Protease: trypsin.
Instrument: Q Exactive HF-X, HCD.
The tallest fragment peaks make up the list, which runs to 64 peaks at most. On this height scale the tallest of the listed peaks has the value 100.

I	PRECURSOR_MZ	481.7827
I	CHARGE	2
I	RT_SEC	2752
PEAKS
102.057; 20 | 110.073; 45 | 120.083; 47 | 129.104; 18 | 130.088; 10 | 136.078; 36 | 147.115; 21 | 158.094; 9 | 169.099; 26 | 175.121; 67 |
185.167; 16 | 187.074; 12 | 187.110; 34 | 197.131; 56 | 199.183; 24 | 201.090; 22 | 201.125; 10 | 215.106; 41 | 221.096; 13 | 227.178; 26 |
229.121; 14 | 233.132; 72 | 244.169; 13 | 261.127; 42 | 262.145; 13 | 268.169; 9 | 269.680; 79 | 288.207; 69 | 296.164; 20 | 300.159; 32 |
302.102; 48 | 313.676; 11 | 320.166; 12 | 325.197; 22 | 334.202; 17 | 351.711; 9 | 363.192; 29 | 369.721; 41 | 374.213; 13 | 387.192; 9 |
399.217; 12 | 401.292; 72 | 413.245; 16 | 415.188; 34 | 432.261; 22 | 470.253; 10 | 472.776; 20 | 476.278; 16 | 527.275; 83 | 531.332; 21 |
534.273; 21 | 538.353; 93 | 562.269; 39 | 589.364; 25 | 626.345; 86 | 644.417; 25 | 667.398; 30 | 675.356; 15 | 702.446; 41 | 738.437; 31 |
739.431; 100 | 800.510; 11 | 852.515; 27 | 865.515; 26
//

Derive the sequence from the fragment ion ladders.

Charge 2+ and m/z 481.7827 put the neutral mass of the precursor at 961.551 Da.

In the y series, reading runs from the C-terminus and begins at water plus a proton (19.018):
y1 175.121: +156.103 = R
y2 288.207: +113.086 = L/I
y3 401.292: +113.085 = L/I
y4 538.353: +137.061 = H
y5 667.398: +129.045 = E
y6 738.437: +71.039 = A
Interval from the last y ion to the full peptide (MH+): 224.12 = a stretch of undetermined residues

Take a proton (1.007) as the start and read the b series from the N-terminus:
b? 296.164: +295.157 = a stretch of undetermined residues
b? 562.269: +266.105 = a gap (could be E + H, in either order)
b? 675.356: +113.087 = L/I
Spacing between the final b ion and MH+ minus water: 269.19 = a gap (could be L/I + R, in either order)

Combined: [224.12 Da]AEHLLR. These steps give only the mass of each gap. Each L may be isoleucine.

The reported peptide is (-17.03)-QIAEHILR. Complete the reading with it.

224.12: (-17.03)-QI, 224.116 by calculation
Peptide mass: 961.535 Da (calculated).

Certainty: 99%
Labelled peaks: 175.121 -> y1 | 288.207 -> y2 | 401.292 -> y3 | 538.353 -> y4 | 269.680 -> y4(2+) | 667.398 -> y5 | 334.202 -> y5(2+) | 738.437 -> y6 | 369.721 -> y6(2+) | 296.164 -> b3 | 562.269 -> b5 | 675.356 -> b6 | 158.094 -> y1-NH3 | 325.197 -> y5-H2O(2+) | 197.131 -> a2 | 268.169 -> a3 | 534.273 -> a5 | 472.776 -> precursor-H2O(2+) | 102.057 -> immonium E | 110.073 -> immonium H